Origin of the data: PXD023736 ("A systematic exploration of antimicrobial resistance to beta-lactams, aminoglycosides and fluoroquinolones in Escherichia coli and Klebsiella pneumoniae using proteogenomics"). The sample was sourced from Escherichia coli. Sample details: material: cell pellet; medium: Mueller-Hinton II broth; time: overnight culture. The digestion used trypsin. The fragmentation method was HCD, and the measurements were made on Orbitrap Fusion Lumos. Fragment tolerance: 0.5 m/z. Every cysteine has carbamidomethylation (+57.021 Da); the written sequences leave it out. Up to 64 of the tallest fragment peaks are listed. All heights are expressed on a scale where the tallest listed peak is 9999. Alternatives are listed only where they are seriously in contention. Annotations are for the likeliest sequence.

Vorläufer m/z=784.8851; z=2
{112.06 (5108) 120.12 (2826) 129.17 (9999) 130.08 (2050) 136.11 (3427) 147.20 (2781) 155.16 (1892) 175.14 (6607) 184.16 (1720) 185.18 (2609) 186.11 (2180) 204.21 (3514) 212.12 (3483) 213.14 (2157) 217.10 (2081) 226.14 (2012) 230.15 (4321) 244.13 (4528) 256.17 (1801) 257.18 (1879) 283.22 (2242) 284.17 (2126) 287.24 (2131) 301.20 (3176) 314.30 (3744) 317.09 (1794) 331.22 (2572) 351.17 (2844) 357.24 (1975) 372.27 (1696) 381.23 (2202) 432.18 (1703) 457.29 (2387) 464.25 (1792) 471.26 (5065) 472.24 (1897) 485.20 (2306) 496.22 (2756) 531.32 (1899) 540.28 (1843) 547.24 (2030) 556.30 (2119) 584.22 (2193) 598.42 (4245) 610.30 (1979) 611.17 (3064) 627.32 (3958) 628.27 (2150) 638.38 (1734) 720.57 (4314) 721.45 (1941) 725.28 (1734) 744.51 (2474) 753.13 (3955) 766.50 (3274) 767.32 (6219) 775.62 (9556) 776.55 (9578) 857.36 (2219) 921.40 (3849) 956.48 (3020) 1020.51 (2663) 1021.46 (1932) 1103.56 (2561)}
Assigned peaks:
129.17 y1-H2O
147.20 y1
212.12 b2-H2O
217.10 y2-NH3
230.15 b2
283.22 b3-H2O
301.20 b3
372.27 b4
381.23 y3
457.29 a5
485.20 b5
496.22 y4
556.30 a6
584.22 b6
611.17 y5
775.62 precursor-H2O++
Possible sequences:
1. KTAALVM(ox)NIDDM(ox)SK (0.99)
Mods: oxidation on M7 and oxidation on M12 | Molecular formula: C64H113N17O24S2 | Calculated monoisotopic mass: 1567.7586 Da | Error: -1.9 ppm | Explained intensity: 28% | Bonds covered: 9 of 13 | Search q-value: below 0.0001 | Protein match: UDP-3-O-(3-hydroxymyristoyl)glucosamine N-acyltransferase (lpxD, P65323) | Residues: 315-328 | Taxon: Escherichia coli | Measured neutral mass: 1567.756 Da